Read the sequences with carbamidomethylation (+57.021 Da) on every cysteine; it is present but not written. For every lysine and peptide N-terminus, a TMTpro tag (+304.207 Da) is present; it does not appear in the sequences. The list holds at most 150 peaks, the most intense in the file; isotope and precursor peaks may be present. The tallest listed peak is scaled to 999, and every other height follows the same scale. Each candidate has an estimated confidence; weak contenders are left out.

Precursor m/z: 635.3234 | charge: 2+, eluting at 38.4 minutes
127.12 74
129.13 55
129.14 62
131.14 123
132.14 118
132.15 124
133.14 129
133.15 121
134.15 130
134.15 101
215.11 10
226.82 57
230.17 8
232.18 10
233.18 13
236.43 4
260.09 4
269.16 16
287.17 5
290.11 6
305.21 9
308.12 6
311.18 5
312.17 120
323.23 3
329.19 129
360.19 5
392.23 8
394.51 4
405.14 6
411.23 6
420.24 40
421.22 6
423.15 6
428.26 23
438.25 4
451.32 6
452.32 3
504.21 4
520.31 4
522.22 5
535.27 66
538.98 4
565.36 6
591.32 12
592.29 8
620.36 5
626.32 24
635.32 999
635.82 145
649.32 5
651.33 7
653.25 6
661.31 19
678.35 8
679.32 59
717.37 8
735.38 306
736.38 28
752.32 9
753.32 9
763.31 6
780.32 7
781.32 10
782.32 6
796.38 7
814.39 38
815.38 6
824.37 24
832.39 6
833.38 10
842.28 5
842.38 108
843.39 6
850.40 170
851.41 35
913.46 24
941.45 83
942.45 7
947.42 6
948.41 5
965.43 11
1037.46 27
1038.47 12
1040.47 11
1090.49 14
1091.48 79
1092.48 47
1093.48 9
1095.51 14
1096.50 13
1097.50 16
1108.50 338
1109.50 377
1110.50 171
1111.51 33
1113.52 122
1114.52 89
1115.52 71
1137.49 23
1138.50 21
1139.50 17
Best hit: DDGSYVPGR
Match confidence: 99%
Matched intensity: 67%; Precursor neutral mass: 1268.632 Da; Stretches of unproven order: P7-R9
Annotated peaks: 127.12 reporter ion, 129.13 reporter ion, 129.14 reporter ion, 131.14 reporter ion, 132.14 reporter ion, 132.15 reporter ion, 133.14 reporter ion, 133.15 reporter ion, 134.15 reporter ion, 134.15 reporter ion, 215.11 y2-NH3, 260.09 internal-DGS, 290.11 internal-GSY-H2O, 305.21 intact tag, 308.12 internal-GSY, 311.18 y3-H2O, 312.17 y3-NH3, 329.19 y3, 411.23 y4-NH3, 420.24 b1, 423.15 internal-DGSY, 428.26 y4, 535.27 b2, 591.32 y5, 592.29 b3, 626.32 p-H2O++, 635.32 p++, 635.82 p++ 13C, 651.33 a4, 661.31 b4-H2O, 678.35 y6, 679.32 b4, 717.37 y7-H2O, 735.38 y7, 736.38 y7 13C, 814.39 a5, 824.37 b5-H2O, 832.39 y8-H2O, 833.38 y8-NH3, 842.38 b5, 843.39 b5 13C, 850.40 y8, 851.41 y8 13C, 913.46 a6, 941.45 b6, 942.45 b6 13C

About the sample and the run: Enzymatic digestion was performed using trypsin. The instrument in this experiment was Orbitrap Fusion Lumos.